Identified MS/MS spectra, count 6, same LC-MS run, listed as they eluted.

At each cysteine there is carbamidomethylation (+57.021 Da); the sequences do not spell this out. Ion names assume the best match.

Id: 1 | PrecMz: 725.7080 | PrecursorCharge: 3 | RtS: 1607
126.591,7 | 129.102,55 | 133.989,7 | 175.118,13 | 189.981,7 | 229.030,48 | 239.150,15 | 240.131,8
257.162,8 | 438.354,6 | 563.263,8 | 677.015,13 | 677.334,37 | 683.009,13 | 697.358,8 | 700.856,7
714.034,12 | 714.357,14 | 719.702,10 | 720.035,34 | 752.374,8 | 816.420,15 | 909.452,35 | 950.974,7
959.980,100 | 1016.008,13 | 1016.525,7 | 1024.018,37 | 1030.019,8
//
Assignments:
y1 175.118
b2-H2O 239.150
b2-NH3 240.131
b2 257.162
y4 563.263
y17+++ 683.009
b12++ 700.856
parent-H2O+++ 719.702
parent-NH3+++ 720.035
y12++ 752.374
y13++ 816.420
y15++ 909.452
y16-H2O++ 950.974
y16++ 959.980
y17++ 1024.018
Candidates, best first:
1. KQTGEKGRICNQVLVCER, 90%
Calculated mass: 2174.1048 Da | Precursor error: -1.2 ppm | Residues the ladder does not order: G4-E5, G7-Q12, V13-L14, V15-E17

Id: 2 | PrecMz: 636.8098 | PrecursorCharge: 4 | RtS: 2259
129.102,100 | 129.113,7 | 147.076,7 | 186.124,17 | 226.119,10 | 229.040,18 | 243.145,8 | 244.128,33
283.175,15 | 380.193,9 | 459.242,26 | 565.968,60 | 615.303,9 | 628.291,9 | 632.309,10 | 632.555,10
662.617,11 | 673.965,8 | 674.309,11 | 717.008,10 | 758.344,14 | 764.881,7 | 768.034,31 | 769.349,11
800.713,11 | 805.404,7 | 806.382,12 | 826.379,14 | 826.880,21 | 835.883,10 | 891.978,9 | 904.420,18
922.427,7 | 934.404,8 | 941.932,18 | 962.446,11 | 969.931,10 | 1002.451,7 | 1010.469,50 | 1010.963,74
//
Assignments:
immonium R 129.113
b2-NH3 226.119
b2 243.145
internal PGK 283.175
b4-NH3 380.193
y3 459.242
parent-H2O++++ 632.309
parent-NH3++++ 632.555
y17+++ 673.965
y20+++ 768.034
y12++ 769.349
y13++ 826.379
y13++ M+1 826.880
y15++ 904.420
y17++ 1010.469
y17++ M+1 1010.963
Candidates, best first:
1. KNPGKPDGVNYIRTDEEGDFRH, 90%
Calculated mass: 2543.2153 Da | Precursor error: -2.0 ppm | Residues the ladder does not order: K1-N2, P3-K5, P6-D7, G8-V9, Y11-D19, F20-H22

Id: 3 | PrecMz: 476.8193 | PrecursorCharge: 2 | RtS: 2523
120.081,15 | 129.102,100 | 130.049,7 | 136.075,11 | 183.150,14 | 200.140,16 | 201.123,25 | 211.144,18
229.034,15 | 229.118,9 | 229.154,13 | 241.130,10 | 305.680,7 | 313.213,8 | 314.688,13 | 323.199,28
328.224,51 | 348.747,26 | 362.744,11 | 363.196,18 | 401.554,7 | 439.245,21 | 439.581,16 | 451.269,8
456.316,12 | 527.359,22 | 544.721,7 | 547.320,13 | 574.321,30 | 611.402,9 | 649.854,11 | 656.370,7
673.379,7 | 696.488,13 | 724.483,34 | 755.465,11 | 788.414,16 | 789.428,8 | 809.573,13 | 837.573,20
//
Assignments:
y2-H2O 211.144
y2 229.154
b6++ 362.744
b5 611.402
a6 696.488
b6 724.483
a7 809.573
b7 837.573
Candidates, best first:
1. KRVQVILP, 90%
Calculated mass: 951.6229 Da | Precursor error: +1.2 ppm | Residues the ladder does not order: K1-V5
Likely co-fragmented peptide: KKTSEVDLAKPLV, charge 3, m/z 476.62; its peaks: y3 328.224, y4 456.316, y5 527.359, b5 574.321, y7 755.465, b7 788.414

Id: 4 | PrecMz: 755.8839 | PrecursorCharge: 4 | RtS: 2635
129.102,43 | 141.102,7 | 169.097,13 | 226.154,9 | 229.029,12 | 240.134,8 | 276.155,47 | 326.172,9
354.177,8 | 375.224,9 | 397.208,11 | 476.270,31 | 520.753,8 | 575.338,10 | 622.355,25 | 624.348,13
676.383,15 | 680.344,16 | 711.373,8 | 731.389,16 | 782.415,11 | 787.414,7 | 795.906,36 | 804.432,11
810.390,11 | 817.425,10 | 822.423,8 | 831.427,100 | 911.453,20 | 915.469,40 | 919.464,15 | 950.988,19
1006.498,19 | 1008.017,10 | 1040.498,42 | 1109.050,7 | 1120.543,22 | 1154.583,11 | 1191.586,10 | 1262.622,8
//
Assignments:
internal PA-CO 141.102
internal PA 169.097
internal PK 226.154
internal PAA 240.134
y2 276.155
internal PVE 326.172
internal AQGP 354.177
y3 375.224
internal PVEA 397.208
y4 476.270
b11++ 520.753
y5 575.338
internal PKPVEA 622.355
b7 624.348
y6 676.383
y13++ 680.344
b8 711.373
b15++ 731.389
b9 782.415
y7-NH3 787.414
b16++ 795.906
y7 804.432
b17-H2O++ 822.423
b17++ 831.427
b10 911.453
b19++ 915.469
y8 919.464
b20++ 950.988
y9 1006.498
b21++ 1008.017
b11 1040.498
b23++ 1109.050
y10 1120.543
y11 1191.586
y12 1262.622
Candidates, best first:
1. KAQGPAASAEEPKPVEAPAANSDQTVTVKE, 99%
Calculated mass: 3019.5098 Da | Precursor error: -1.1 ppm | Residues the ladder does not order: K1-A7, P12-V15, K29-E30

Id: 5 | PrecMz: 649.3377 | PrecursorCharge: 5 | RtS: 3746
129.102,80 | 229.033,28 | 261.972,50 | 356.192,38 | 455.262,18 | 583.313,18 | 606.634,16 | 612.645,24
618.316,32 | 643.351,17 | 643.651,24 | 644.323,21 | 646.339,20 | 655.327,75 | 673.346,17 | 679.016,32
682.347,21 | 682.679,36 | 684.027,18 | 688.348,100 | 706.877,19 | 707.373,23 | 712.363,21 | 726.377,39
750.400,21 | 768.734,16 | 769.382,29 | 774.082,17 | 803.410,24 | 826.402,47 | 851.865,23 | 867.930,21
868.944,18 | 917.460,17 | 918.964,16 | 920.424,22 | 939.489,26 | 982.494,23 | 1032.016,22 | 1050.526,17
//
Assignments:
y3 356.192
y4 455.262
y5 583.313
b18+++ 612.645
b19+++ 655.327
b20+++ 688.348
y6 712.363
b22+++ 768.734
b16++ 803.410
y7 826.402
b17++ 867.930
y8 939.489
b19++ 982.494
b20++ 1032.016
y9-NH3 1050.526
Candidates, best first:
1. KRASSSGSASKSDKDLETQVIQLNEQVHSL, 90%
Calculated mass: 3241.6539 Da | Precursor error: -0.5 ppm | Residues the ladder does not order: K1-L16, I21-Q22, H28-L30

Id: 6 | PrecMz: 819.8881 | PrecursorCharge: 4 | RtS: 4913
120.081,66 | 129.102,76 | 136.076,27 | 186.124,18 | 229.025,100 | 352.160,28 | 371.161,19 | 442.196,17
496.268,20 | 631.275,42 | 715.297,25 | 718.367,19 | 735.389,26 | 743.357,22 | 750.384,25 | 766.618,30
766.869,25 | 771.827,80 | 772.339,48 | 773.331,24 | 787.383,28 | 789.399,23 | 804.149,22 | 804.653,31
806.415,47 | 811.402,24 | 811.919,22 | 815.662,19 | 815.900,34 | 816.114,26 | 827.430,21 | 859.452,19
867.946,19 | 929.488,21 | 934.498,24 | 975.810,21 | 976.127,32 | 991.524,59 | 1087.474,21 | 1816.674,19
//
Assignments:
immonium F 120.081
immonium Y 136.076
b3 352.160
y9++ 496.268
internal PPSYAD 631.275
b12++ 715.297
y13-H2O++ 718.367
y6 735.389
b13++ 771.827
y7-NH3 789.399
y7 806.415
y16++ 867.946
y8 934.498
y26+++ 975.810
y9 991.524
Candidates, best first:
1. [Acetyl]-ATHGQTCARPM[Oxidation]CIPPSYADLGKAARDIFN, 90%
Calculated mass: 3275.5274 Da | Precursor error: -1.3 ppm | Residues the ladder does not order: A1-H3, G4-C12, P14-L20, A24-N29

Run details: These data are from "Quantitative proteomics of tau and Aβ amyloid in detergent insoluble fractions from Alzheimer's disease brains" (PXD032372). Species: Homo sapiens. Recorded for this sample: material: frontal cortex; clinical group: Alzheimer's disease. The peptides result from digestion with Lys-N. Acquisition details: instrument Orbitrap Eclipse, fragmentation HCD.